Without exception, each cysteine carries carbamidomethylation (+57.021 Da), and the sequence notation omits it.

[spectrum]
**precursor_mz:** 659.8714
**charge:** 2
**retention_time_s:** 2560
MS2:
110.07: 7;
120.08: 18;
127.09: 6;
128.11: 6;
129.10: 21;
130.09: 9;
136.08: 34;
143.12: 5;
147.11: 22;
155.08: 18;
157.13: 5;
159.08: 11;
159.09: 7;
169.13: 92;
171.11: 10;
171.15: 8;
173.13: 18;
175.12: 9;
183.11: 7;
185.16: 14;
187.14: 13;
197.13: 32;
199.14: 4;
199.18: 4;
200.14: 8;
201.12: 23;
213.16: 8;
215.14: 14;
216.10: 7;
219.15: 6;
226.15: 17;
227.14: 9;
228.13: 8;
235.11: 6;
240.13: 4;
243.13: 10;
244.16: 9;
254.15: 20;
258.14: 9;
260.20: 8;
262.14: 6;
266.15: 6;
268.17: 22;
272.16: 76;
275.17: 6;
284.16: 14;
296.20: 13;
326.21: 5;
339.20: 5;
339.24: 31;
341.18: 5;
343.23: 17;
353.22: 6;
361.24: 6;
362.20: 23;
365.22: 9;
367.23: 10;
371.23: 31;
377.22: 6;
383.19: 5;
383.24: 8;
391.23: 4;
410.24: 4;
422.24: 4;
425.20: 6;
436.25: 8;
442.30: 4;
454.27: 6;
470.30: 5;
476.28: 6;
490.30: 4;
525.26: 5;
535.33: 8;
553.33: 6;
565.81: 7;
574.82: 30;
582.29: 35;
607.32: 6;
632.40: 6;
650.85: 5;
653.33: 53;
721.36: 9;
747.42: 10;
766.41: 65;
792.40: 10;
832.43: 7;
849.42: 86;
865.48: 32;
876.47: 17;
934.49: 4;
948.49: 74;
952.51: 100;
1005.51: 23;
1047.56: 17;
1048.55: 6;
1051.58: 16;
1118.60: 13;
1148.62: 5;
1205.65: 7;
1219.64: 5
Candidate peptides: {"LGPVSVIAGYSQK": "99%"}
Mods: none; Calculated monoisotopic mass: 1317.7293 Da; Error: -0.8 ppm; Share of listed intensity explained: 42%; Protein match: Apolipophorin (PSYICH_LOCUS3168, A0A9P0CET2); Species: Psylliodes chrysocephalus; Residues the ladder does not order: none
Peaks accounted for: 147.11 -> y1 | 275.17 -> y2 | 362.20 -> y3 | 525.26 -> y4 | 582.29 -> y5 | 653.33 -> y6 | 766.41 -> y7 | 865.48 -> y8 | 952.51 -> y9 | 1051.58 -> y10 | 1148.62 -> y11 | 574.82 -> y11^2 | 1205.65 -> y12 | 171.11 -> b2 | 268.17 -> b3 | 367.23 -> b4 | 454.27 -> b5 | 553.33 -> b6 | 129.10 -> y1-18 | 130.09 -> y1-17 | 258.14 -> y2-17 | 565.81 -> y11-18^2 | 436.25 -> b5-18 | 535.33 -> b6-18 | 143.12 -> a2 | 339.24 -> a4 | 254.15 -> internal-GPV | 266.15 -> internal-PVS-18 | 284.16 -> internal-PVS | 341.18 -> internal-GPVS | 371.23 -> internal-SVIA | 136.08 -> imm(Y)

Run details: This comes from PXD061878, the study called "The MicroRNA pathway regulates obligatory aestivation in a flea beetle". Source species: Psylliodes chrysocephalus. The proteins were cleaved with trypsin. Run on Q Exactive, fragmented with HCD.